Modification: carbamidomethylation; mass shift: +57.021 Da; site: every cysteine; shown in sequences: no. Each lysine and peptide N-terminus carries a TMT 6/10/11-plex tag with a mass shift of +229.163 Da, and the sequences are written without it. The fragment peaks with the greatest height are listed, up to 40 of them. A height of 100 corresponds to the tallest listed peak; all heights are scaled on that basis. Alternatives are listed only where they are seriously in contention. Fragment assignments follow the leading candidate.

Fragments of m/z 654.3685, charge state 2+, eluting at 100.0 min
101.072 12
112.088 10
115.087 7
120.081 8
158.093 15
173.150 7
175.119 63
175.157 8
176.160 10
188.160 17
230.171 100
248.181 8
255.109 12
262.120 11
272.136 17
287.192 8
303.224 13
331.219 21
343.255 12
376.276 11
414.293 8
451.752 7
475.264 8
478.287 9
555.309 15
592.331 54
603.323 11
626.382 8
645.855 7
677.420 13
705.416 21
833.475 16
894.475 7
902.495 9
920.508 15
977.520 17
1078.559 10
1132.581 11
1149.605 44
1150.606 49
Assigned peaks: y1 (175.119); y4 (475.264); y5 (603.323); y8 (977.520); b1 (331.219); b2 (478.287); b3 (592.331); b4 (705.416); b5 (833.475); b6 (920.508); y1-NH3 (158.093); y2-NH3 (272.136); b6-H2O (902.495); a1 (303.224); a4 (677.420); precursor-NH3(2+) (645.855); int FN (262.120); imm Q (101.072); imm R-NH3 (112.088); imm F (120.081); tag ion (230.171)
First choice: TFNIQSVNR [99%]
PTMs: only the fixed ones
Elemental formula: C54[13C]4H95N16[15N]O17
Theoretical neutral mass: 1306.7196 Da
Backbone bonds with an ion: 7 of 8
Residues whose order the peaks leave open: V7-N8

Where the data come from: Proteins were proteolysed with trypsin. Spectrometer: Q Exactive HF.